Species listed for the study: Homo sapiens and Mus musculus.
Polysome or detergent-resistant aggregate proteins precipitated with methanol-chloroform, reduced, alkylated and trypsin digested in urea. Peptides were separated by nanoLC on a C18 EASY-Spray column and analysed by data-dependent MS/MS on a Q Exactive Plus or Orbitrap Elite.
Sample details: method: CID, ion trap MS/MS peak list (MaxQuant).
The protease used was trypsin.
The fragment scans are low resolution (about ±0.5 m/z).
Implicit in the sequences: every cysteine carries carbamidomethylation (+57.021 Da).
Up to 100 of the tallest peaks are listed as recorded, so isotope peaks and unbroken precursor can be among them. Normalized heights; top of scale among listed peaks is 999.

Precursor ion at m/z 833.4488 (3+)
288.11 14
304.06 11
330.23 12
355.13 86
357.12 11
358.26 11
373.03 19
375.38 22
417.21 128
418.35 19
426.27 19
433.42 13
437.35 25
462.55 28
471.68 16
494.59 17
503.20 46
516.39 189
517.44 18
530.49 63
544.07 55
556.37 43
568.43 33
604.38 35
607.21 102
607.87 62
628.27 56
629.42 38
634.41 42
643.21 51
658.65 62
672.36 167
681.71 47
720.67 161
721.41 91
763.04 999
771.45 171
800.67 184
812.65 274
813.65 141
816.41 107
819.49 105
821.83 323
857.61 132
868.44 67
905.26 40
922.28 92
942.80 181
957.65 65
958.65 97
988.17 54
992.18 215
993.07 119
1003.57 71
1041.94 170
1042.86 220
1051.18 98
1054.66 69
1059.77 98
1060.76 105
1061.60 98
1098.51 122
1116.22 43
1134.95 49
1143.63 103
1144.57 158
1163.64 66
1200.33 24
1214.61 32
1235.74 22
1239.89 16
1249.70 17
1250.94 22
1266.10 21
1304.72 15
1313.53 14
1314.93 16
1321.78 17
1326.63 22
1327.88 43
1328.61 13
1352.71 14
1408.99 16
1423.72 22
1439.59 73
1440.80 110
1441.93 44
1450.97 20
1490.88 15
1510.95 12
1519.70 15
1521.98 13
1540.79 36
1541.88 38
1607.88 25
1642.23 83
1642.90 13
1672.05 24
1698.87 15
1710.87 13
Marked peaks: 417.21 y3 +LER | 516.39 y4 +V | 672.36 y6 +GV | 800.67 y7 +Q | 857.61 y8 +G | 958.65 y9 +T | 1059.77 y10 +T | 530.49 y10++ | 868.44 y16++ | 1051.18 y19++ +YSD | 607.21 b10++ | 1326.63 b11 +L | 1439.59 b12 +L | 720.67 b12++ | 1540.79 b13 +T | 821.83 b14++ +T | 1698.87 b15 +G | 942.80 b17++ +QG | 992.18 b18++ +V | 1098.51 b20++ +VL | 634.41 y12-H2O++ | 816.41 b7-H2O | 812.65 b14-H2O++ | 1041.94 b19++ or y19-H2O++ | 418.35 y3 isotope | 517.44 y4 isotope | 1541.88 b13 isotope
Ranked matches:
#1 [Carbamyl]-LLQYSDALEHLLTTGQGVVLER, medium